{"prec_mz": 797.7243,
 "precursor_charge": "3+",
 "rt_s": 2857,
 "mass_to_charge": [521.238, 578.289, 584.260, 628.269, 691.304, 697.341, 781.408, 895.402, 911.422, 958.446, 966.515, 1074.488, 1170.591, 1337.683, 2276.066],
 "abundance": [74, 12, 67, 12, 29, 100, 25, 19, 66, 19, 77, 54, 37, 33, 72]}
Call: KPDENIVLGFGFYNYLHGPNP [90%]
Mods: none
Chemical formula: C113H159N27O31
Calculated monoisotopic mass: 2390.1695 Da
Error: -7.7 ppm
Explained intensity: 79%
Bond coverage: 8 of 20
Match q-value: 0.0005
Precursor neutral mass: 2390.151 Da
Order taken from the database: K1-N5, V7-G9, F10-G11, N14-L16, H17-N20
Interpreted peaks:
y5 521.238
y8 911.422
y9 1074.488
b5 584.260
b6 697.341
b9 966.515
b11 1170.591
b20 2276.066

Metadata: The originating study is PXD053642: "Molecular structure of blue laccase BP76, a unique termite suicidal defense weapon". Sample source (organism): Neocapritermes taracua. Sample conditions: material: purified blue laccase BP76 protein; extract: LysC and trypsin digest. Cleavage enzyme: trypsin. Instrument: timsTOF SCP.